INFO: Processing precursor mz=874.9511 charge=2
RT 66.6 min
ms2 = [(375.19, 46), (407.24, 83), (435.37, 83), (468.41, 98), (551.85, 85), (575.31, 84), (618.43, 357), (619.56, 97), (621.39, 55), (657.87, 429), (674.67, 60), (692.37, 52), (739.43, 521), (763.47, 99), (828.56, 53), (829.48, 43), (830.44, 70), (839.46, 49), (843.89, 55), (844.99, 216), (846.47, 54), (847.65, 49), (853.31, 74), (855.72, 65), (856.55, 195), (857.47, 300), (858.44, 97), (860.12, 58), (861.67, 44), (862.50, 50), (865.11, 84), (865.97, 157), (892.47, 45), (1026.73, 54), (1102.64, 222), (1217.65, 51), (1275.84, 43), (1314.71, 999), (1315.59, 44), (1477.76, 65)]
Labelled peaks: y3 (375.19) | y5 (621.39) | y6 (692.37) | y7 (763.47) | y8 (892.47) | y10 (1102.64) | y10++ (551.85) | y11 (1217.65) | y12 (1314.71) | y12++ (657.87) | y13 (1477.76) | y13++ (739.43) | y15++ (846.47) | b4 (435.37) | b8 (857.47) | b12 (1275.84) | b8-H2O (839.46) | a4 (407.24) | p-H2O++ (865.97) | b8 iso1 (858.44) | y12 iso1 (1315.59)
Plausible peptides: {"GTIYPDPLEAAFVAER": 0.99}
Mods: none; Theoretical neutral mass: 1747.8781 Da; Intensity explained: 66%; Bonds covered: 11 of 15; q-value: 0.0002; Source protein: Pyridoxine 5'-phosphate synthase (pdxJ, A0A1E7YQK4); Precursor neutral mass: 1747.888 Da

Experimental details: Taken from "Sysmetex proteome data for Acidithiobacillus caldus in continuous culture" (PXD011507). Sample species: Acidithiobacillus caldus. The sample: strain: DSM 8584; genome: GCF_000175575.2; setting: axenic continuous culture, 38 °C; medium: Mackintosh basal salt medium with 5 mM potassium tetrathionate, pH 2.0. enzyme=trypsin. The mass spectrometer used was LTQ Orbitrap Elite, with CID as the fragmentation method. Low-resolution MS/MS; allow 0.5 m/z on fragment masses.